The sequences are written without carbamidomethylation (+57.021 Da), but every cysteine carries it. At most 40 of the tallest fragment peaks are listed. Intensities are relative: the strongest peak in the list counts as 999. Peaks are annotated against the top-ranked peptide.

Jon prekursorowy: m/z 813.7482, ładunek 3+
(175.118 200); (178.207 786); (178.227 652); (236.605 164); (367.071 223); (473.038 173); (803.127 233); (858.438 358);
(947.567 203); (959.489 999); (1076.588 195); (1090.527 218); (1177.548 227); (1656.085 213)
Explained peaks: 175.118 y1 | 858.438 y8 | 959.489 y9 | 1090.527 y10 | 1177.548 y11 | 947.567 b7
Rank 1: HK[+114.0429]IIILDEADSMTDGAQQALR
Estimated probability: 0.90
Alternative assignments: nothing close
Calculated mass: 2438.2224 Da
Error: +0.2 ppm
Cleavages seen: 6 of 20
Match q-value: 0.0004
Protein: Replication factor C subunit 2 (RFC2, P35250)
Protein positions: 135-155
Neutral mass: 2438.223 Da

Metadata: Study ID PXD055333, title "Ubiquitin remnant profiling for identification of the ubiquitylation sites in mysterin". Species sampled: Homo sapiens. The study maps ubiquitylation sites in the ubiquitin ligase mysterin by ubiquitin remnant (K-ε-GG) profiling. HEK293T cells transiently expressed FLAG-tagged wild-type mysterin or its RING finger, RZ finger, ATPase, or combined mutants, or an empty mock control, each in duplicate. The sample: strain: HEK293T; material: cells; genotype: mysterin RING finger mutant (H4014N) overexpression; extract: K-ε-GG ubiquitin remnant peptide enrichment. Protein cleavage by trypsin. Instrument: Orbitrap Fusion Lumos (fragmentation by HCD).